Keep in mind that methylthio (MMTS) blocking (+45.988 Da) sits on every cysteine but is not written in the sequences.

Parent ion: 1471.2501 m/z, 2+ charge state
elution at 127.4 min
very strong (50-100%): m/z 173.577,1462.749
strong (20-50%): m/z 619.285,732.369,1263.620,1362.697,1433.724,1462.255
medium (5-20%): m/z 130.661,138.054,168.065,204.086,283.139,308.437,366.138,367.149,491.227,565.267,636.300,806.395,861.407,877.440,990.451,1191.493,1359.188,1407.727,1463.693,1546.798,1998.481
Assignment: QPPGQQLEEFLQLAVGTVEAGLASESSR 0.90
Modifications: none | Formula: C127H205N35O45 | Matched intensity: 65% | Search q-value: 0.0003 | Protein's organism: Mus musculus | Precursor neutral mass: 2940.486 Da | Residues the ladder does not order: Q1-Q6, L7-Q12, G16-E19, G21-A23, S24-R28
Peak assignments: 283.139 PGQ internal, 491.227 b5-NH3, 565.267 y5, 619.285 b6-NH3, 636.300 b6, 732.369 b7-NH3, 806.395 y8, 861.407 b8-NH3, 877.440 y9, 990.451 b9-NH3, 1263.620 y13, 1362.697 y14, 1433.724 y15, 1462.255 precursor-H2O++, 1462.749 precursor-NH3++, 1546.798 y16

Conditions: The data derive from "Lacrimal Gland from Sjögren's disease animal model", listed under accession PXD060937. The sample analysed here came from Mus musculus. The study compares the lacrimal gland proteome of a mouse model of Sjögren's disease and aqueous-deficient dry eye with wild-type control mice. Lacrimal glands from 38-week-old male NOD-derived NOR/LtJ mice and age- and sex-matched BALB/c controls were analysed by label-free quantitative proteomics. Sample details: material: lacrimal gland; strain: BALB/c; health: healthy control; time: 38 weeks of age; extract: urea lysate, S-Trap tryptic digest. Proteins were proteolysed with trypsin. The instrument in this experiment was Orbitrap Fusion ETD; ions were fragmented by HCD.